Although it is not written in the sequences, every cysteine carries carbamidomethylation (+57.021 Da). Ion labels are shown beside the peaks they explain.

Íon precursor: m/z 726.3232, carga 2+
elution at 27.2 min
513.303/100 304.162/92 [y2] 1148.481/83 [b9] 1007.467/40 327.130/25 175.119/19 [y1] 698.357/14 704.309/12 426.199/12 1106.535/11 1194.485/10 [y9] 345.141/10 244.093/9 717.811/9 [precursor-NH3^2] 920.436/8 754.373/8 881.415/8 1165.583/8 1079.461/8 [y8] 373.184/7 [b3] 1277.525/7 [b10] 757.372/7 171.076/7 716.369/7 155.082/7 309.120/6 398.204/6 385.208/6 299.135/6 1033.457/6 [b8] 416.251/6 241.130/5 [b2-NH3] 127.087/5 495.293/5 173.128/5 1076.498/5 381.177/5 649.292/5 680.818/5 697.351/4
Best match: TRDNCCILDER, probability 99%
PTMs: only the fixed ones
Theoretical neutral mass: 1450.6293 Da
Precursor error: +1.8 ppm
Explained intensity: 41%
Source protein: Fibrinogen gamma chain (FGG, P02679)
Residues: 30-40
Organism: Homo sapiens
Neutral mass: 1450.632 Da
Peptide ends: one end was not made by the enzyme

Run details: Species of origin: Homo sapiens. Proteolysis was carried out with trypsin. The fragmentation method was HCD, and the measurements were made on Orbitrap Fusion Lumos.